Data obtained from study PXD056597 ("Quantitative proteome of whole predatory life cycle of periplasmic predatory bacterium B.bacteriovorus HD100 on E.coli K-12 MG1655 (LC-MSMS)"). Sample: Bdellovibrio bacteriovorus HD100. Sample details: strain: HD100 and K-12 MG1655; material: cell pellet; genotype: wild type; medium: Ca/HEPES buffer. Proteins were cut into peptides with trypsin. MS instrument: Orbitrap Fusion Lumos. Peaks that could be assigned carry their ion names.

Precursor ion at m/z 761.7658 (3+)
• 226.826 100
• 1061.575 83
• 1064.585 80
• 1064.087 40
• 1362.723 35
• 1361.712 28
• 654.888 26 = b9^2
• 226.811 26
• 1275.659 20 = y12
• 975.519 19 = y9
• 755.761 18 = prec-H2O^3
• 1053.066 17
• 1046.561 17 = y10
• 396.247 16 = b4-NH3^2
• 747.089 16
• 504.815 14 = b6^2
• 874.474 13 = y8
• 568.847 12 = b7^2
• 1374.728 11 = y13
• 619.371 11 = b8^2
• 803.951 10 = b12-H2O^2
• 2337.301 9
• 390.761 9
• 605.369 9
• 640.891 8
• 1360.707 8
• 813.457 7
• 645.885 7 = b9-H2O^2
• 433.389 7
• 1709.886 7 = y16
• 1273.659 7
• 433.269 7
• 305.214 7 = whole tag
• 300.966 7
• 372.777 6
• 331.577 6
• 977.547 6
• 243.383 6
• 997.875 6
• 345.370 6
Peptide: (+304.21)-LRPHTVQTATSQTQVVGR [90%]
Modified residues: a TMTpro tag on the N-terminus
Elemental formula: C91[13C]7H168N30[15N]2O30
Calculated mass: 2282.2780 Da
Explained intensity: 28%
Bonds covered: 7 of 17
Measured neutral mass: 2282.276 Da
Order not fixed by the main ion series: L1-R2, P3-T5, S11-R18